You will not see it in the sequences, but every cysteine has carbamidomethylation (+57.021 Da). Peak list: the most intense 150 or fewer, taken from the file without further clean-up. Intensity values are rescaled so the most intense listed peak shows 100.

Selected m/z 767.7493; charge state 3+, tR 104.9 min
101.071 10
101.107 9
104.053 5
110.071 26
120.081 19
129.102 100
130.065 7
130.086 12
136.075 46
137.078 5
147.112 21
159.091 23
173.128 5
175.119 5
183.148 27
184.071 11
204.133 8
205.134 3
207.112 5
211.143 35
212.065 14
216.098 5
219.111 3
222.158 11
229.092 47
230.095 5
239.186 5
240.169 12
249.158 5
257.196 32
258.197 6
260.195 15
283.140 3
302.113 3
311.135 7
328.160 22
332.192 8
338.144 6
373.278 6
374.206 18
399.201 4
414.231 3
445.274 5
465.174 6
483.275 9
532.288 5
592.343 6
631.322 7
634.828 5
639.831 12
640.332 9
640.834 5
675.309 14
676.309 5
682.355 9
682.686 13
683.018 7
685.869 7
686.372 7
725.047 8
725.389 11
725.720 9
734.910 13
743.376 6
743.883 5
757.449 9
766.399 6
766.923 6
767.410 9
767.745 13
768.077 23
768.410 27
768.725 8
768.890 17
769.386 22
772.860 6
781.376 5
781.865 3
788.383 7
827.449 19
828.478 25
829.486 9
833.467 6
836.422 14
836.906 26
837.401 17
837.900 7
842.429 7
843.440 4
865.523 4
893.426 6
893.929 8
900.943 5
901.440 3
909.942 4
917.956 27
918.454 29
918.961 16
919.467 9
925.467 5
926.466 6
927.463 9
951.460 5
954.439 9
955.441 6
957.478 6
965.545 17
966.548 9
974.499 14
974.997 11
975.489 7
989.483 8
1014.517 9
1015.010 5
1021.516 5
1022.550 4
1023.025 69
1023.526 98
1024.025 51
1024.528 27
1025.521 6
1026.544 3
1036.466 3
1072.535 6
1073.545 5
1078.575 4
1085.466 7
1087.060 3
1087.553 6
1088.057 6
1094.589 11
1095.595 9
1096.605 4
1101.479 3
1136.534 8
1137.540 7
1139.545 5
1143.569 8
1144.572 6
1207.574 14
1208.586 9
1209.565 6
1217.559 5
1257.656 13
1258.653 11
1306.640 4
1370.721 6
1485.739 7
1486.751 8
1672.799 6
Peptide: KKPLYWDLYEHAQQQLLK [confident, 99%]
Theoretical neutral mass: 2300.2317 Da | Error: -2.5 ppm | Explained intensity: 64% | Backbone bonds with an ion: 17 of 17 | From protein: Docking protein 1 (DOK1, Q99704)
Peaks accounted for: 147.112 is y1, 260.195 is y2, 373.278 is y3, 757.449 is y6, 828.478 is y7, 965.545 is y8, 483.275 is y8++, 1094.589 is y9, 1257.656 is y10, 1370.721 is y11, 685.869 is y11++, 1485.739 is y12, 743.376 is y12++, 836.422 is y13++, 917.956 is y14++, 974.499 is y15++, 1023.025 is y16++, 1087.060 is y17++, 725.047 is y17+++, 257.196 is b2, 129.102 is b2++, 836.906 is b13++, 900.943 is b14++, 1021.516 is b16++, 130.086 is y1-NH3, 1014.517 is y16-NH3++, 1078.575 is y17-NH3++, 239.186 is b2-H2O, 240.169 is b2-NH3, 101.107 is a1, 767.745 is precursor+++, 183.148 is PL-CO internal, 211.143 is PL internal, 302.113 is WD internal, 338.144 is EHA internal, 374.206 is PLY internal, 465.174 is YWD internal, 675.309 is PLYWD internal, 101.071 is imm(Q), 110.071 is imm(H), 136.075 is imm(Y), 159.091 is imm(W), 137.078 is imm(Y) iso1, 258.197 is b2 iso1, 676.309 is PLYWD internal iso1, 686.372 is y11++ iso1, 743.883 is y12++ iso1, 768.077 is precursor+++ iso1, 768.410 is precursor+++ iso2, 829.486 is y7 iso1, 837.401 is b13++ iso1, 837.900 is b13++ iso2, 901.440 is b14++ iso1, 918.454 is y14++ iso1, 918.961 is y14++ iso2, 919.467 is y14++ iso3, 966.548 is y8 iso1, 974.997 is y15++ iso1, 1015.010 is y16-NH3++ iso1, 1023.526 is y16++ iso1, 1024.025 is y16++ iso2, 1024.528 is y16++ iso3, 1087.553 is y17++ iso1, 1088.057 is y17++ iso2, 1095.595 is y9 iso1, 1096.605 is y9 iso2, 1258.653 is y10 iso1, 1486.751 is y12 iso1
Apparently also in the isolation window: NNVAFM[Oxidation]SYFLQGK [z=2] - 204.133 is y2, 229.092 is b2, 328.160 is b3, 332.192 is y3, 445.274 is y4, 592.343 is y5, 842.429 is y7, 1136.534 is y9, 1207.574 is y10, 1306.640 is y11

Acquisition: Taxonomy: Homo sapiens. Recorded for this sample: material: cultured cells; method: SILAC triplex (light, medium, heavy), Q Exactive HCD DDA; mixed cell types: embryonic stem cells, embryonic stem cell-derived MSC, bone marrow-derived MSC; extract: cytosolic protein fraction; fraction: 11. The protease used was trypsin. These are HCD spectra.